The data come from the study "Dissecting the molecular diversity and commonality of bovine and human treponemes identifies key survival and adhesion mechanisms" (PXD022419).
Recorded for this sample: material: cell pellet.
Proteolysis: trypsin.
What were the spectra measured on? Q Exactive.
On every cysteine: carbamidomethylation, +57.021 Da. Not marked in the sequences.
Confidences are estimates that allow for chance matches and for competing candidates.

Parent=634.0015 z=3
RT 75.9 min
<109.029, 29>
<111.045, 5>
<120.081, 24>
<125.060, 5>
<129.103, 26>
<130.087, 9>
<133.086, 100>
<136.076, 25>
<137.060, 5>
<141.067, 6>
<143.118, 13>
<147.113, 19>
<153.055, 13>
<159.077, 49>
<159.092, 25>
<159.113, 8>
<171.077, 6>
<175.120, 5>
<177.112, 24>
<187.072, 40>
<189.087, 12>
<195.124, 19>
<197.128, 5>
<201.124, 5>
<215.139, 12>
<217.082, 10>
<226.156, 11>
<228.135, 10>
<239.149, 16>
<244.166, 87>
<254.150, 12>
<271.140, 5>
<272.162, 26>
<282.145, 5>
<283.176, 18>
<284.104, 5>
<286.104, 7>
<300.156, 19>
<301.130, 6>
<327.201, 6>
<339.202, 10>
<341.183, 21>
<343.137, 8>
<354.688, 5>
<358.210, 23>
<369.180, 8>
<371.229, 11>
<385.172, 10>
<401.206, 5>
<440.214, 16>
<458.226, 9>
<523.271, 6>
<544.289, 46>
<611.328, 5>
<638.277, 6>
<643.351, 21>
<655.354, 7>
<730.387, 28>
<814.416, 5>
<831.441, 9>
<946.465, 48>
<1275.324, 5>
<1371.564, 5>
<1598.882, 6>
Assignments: 147.113 y1 +K, 244.166 y2 +P, 358.210 y3 +N, 544.289 y4 +W, 643.351 y5 +V, 730.387 y6 +S, 831.441 y7 +T, 946.465 y8 +D, 523.271 y9²⁺ +V, 187.072 b2 +DA, 300.156 b3 +L, 401.206 b4 +T, 458.226 b5 +G, 129.103 y1-H2O, 130.087 y1-NH3, 226.156 y2-H2O, 341.183 y3-NH3, 814.416 y7-NH3, 282.145 b3-H2O, 440.214 b5-H2O, 159.077 a2, 272.162 a3, 171.077 int TS-H2O, 189.087 int TS, 197.128 int LT-H2O, 215.139 int LT, 217.082 int DT, 228.135 int LN, 271.140 int NGV, 301.130 int WN, 159.092 imm(W)
Likeliest peptide: DALTGILNGVDTSVWNPK (prob. 0.99)
Chemical formula: C84H134N22O28 | Error: +4.7 ppm | Share of listed intensity explained: 59% | Cleavages seen: 13 of 17 | Measured neutral mass: 1898.983 Da